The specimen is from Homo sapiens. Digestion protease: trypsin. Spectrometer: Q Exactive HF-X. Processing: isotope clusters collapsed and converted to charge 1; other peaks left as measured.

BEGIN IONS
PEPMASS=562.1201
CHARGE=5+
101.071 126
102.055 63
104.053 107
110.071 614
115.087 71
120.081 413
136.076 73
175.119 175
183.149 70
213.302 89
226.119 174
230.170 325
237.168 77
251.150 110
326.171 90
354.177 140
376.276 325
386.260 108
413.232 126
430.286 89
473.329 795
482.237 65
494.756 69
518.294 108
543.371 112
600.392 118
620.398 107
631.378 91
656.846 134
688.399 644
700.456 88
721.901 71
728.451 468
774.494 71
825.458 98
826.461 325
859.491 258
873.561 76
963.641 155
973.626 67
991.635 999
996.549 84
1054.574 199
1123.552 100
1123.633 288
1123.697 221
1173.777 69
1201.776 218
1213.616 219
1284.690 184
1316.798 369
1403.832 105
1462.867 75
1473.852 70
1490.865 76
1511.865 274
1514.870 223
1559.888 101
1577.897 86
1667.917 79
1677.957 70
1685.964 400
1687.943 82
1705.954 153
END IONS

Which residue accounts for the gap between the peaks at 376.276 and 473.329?
Subtraction gives 97.053, which matches the residue mass of proline (P) (97.053).

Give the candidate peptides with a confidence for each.
(+229.16)-GVFTK(+229.16)PIDSSSQPQQQFPK(+229.16), 0.99

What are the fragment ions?
101.071 [immonium Q], 120.081 [immonium F], 230.170 [cleaved tag], 237.168 [y(2)++], 326.171 [internal PID], 354.177 [internal QPQ], 376.276 [y(1)], 386.260 [b(2)], 473.329 [y(2)], 482.237 [internal QPQQ], 620.398 [y(3)], 859.491 [y(5)-NH3], 963.641 [a(5)], 973.626 [b(5)-H2O], 991.635 [b(5)], 1173.777 [a(7)], 1201.776 [b(7)], 1316.798 [b(8)], 1403.832 [b(9)], 1462.867 [a(10)], 1490.865 [b(10)], 1559.888 [b(11)-H2O], 1577.897 [b(11)], 1677.957 [a(12)], 1687.943 [b(12)-H2O], 1705.954 [b(12)]